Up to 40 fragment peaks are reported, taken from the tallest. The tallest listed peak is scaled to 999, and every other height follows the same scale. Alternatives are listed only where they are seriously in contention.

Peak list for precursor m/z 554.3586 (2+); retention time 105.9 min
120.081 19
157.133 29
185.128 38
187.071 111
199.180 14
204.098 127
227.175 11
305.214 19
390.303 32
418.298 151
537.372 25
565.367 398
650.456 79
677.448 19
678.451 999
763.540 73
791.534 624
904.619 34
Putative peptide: [+304.2071]-LFLIIAN
ID confidence: 50%
Alternatives: [+304.2071]-IFLIIAN - 50%
I/L variants: identical fragment masses.
Fragment matches (best match): y2 204.098, b1 418.298, b2 565.367, b3 678.451, b4 791.534, b5 904.619, y2-NH3 187.071, a1 390.303, a2 537.372, a3 650.456, a4 763.540, internal IA-CO 157.133, internal IA 185.128, internal LI-CO 199.180, internal LI 227.175, F immonium 120.081, whole tag 305.214

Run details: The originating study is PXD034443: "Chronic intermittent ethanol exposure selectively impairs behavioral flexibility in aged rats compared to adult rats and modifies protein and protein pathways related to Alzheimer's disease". The origin of the sample is Rattus norvegicus. Experimental condition: material: hippocampus; time: aged (70 weeks old at start); tmt mix: ethanol gavage and water gavage rats; fraction: 3. Proteolytic enzyme: trypsin. The data come from Q Exactive HF.